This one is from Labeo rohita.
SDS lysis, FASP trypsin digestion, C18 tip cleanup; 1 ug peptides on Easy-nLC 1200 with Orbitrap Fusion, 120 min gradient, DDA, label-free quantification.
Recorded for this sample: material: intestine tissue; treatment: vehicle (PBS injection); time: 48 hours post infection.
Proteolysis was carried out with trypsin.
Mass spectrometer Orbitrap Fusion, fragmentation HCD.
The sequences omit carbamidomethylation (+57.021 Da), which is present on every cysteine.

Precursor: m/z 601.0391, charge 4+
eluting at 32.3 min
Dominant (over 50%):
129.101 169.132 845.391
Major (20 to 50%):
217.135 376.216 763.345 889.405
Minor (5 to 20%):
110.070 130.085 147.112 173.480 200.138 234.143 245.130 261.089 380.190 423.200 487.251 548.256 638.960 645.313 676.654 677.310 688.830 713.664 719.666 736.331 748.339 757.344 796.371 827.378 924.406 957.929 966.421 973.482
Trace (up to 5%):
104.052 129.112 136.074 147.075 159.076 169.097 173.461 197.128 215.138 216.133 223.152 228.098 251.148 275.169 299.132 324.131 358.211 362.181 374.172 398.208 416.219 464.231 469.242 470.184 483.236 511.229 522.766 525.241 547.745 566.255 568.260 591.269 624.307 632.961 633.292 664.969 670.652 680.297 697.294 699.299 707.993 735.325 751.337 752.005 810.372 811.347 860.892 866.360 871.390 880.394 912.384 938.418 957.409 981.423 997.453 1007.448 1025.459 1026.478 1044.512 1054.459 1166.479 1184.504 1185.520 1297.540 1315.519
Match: LMELHGEGGTSSGTAKPAEGDTGAK
Confidence: high, 99%
Theoretical neutral mass: 2400.1227 Da
Precursor mass error: +1.9 ppm
Explained intensity: 72%
Bonds covered: 19 of 24
Precursor neutral mass: 2400.127 Da
Order taken from the database: S12-T14, G20-D21, G23-A24
Fragment ions:
845.391  y9
129.101  y1-H2O
217.135  a2
763.345  y24(3+)
376.216  y4
889.405  y20(2+)
645.313  y14(2+)
638.960  y21(3+)
719.666  y23(3+)
423.200  y9(2+)
200.138  y2-H2O
147.112  y1
688.830  y15(2+)
796.371  y18(2+)
110.070  Imm-H
548.256  y6
380.190  internal-ELH
245.130  b2
487.251  b4
677.310  y7
676.654  y22(3+)
973.482  y10
748.339  y8
827.378  y9-H2O
261.089  internal-ME
924.406  b9
130.085  y1-NH3
957.929  y21(2+)
511.229  internal-MELH
470.184  internal-PAEGD
374.172  b3
880.394  y20-H2O(2+)
624.307  b5
275.169  y3
469.242  b4-H2O
251.148  internal-LH
1007.448  b10-H2O
104.052  Imm-M
1025.459  b10
1044.512  y11
810.372  b7
159.076  internal-GT
591.269  b12-H2O(2+)
547.745  b11-H2O(2+)
362.181  internal-ELH-H2O
522.766  y11(2+)
860.892  y19(2+)
358.211  y4-H2O
169.097  internal-PA
223.152  internal-LH-CO